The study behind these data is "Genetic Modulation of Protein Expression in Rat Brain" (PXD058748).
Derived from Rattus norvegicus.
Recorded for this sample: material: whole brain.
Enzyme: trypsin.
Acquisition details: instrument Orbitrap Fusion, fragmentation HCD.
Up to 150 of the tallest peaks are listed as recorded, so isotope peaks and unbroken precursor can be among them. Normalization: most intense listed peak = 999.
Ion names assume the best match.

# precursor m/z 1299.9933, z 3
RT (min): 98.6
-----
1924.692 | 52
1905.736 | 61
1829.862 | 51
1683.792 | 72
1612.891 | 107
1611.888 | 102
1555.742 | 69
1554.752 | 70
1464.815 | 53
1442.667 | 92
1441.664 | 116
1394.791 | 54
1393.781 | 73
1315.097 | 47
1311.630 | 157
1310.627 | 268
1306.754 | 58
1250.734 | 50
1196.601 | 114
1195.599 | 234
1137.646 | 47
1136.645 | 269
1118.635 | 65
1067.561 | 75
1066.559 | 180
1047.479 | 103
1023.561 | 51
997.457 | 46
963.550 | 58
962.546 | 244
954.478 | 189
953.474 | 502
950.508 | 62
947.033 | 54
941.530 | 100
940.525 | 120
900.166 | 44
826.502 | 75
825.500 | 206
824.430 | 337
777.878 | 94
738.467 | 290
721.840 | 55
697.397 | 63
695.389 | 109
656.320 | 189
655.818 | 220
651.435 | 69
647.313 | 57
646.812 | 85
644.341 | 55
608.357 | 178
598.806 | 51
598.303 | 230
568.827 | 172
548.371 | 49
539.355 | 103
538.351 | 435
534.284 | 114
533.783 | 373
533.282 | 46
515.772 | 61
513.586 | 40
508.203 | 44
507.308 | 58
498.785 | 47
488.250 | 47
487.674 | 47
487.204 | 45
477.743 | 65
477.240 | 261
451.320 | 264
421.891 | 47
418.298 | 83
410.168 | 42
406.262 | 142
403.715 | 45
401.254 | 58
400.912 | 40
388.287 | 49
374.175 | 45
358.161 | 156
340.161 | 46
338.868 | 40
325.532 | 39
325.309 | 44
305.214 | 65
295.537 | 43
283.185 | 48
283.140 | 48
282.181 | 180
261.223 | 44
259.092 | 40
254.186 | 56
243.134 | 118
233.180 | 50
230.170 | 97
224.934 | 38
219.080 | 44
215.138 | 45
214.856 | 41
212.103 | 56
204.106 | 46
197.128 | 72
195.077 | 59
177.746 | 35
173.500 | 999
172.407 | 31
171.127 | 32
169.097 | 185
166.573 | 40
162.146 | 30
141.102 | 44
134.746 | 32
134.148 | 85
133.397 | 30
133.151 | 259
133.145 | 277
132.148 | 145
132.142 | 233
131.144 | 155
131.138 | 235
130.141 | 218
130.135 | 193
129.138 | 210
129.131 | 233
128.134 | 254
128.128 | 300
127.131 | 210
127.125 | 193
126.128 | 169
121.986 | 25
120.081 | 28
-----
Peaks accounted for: 451.320 (y1); 538.351 (y2); 651.435 (y3); 738.467 (y4); 825.500 (y5); 940.525 (y6); 406.262 (b1); 507.308 (b2); 608.357 (b3); 695.389 (b4); 824.430 (b5); 953.474 (b6); 1066.559 (b7); 1195.599 (b8); 1310.627 (b9); 1441.664 (b10); 1554.752 (b11); 1683.792 (b12); 1023.561 (y7-CH4SO); 1136.645 (y8-CH4SO); 1306.754 (y10-CH4SO); 1393.781 (y11-CH4SO); 1464.815 (y12-CH4SO); 1611.888 (y13-CH4SO); 282.181 (internal PAI); 283.140 (internal NPA); 340.161 (internal GNPA); 358.161 (internal LED); 374.175 (internal MLE); 487.204 (internal ELED); 120.081 (imm F); 305.214 (intact tag); 126.128 (reporter); 127.125 (reporter); 127.131 (reporter); 128.128 (reporter); 128.134 (reporter); 129.131 (reporter); 129.138 (reporter); 130.135 (reporter); 130.141 (reporter); 131.138 (reporter); 131.144 (reporter); 132.142 (reporter); 132.148 (reporter); 133.145 (reporter); 133.151 (reporter); 134.148 (reporter); 283.185 (internal PAI isotope); 539.355 (y2 isotope); 826.502 (y5 isotope); 941.530 (y6 isotope); 954.478 (b6 isotope); 1067.561 (b7 isotope); 1137.646 (y8-CH4SO isotope); 1196.601 (b8 isotope); 1311.630 (b9 isotope); 1394.791 (y11-CH4SO isotope); 1442.667 (b10 isotope); 1612.891 (y13-CH4SO isotope)
Peptide: (+304.21)-TTTSEELEDMLESGNPAIFASGIIM(+15.99)DSSISK(+304.21) [90%]
Molecular formula: C154[13C]14H275N35[15N]4O61S2 | Precursor error: +4.4 ppm | Intensity explained: 60% | Protein match: Syntaxin-1A (Stx1a, P32851) | Residues: 159-189 | Species: Rattus norvegicus | Neutral mass: 3896.958 Da | Residues whose order the peaks leave open: S13-M25